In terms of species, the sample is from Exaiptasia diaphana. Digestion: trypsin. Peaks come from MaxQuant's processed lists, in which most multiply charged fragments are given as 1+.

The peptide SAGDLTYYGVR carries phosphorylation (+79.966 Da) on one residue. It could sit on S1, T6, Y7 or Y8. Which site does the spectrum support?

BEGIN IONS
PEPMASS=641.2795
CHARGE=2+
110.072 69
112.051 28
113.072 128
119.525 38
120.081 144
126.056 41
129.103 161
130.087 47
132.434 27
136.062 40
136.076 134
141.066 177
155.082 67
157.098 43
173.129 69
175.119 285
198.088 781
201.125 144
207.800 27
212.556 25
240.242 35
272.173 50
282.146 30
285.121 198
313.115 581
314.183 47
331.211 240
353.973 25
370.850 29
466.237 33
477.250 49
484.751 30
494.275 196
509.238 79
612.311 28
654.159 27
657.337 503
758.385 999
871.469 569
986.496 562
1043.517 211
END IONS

The modification is on S1: S(+79.97)AGDLTYYGVR. A modification at S1 accounts for y6 at 758.385, y7 at 871.469 and y8 at 986.496, whereas one at T6 does not. The ions y6 at 758.385, y7 at 871.469 and y8 at 986.496 fit S1 and not Y7. The signal assigned to y6 at 758.385, y7 at 871.469 and y8 at 986.496 is compatible with S1 and not with Y8.

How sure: 0.99
Identified fragments: 129.103 (int GV-CO), 136.076 (imm(Y)), 141.066 (b2-H3PO4), 157.098 (int GV), 175.119 (y1), 198.088 (b3-H3PO4), 313.115 (b4-H3PO4), 314.183 (y3-NH3), 331.211 (y3), 477.250 (y4-NH3), 484.751 (y8-H2O++), 494.275 (y4), 657.337 (y5), 758.385 (y6), 871.469 (y7), 986.496 (y8), 1043.517 (y9)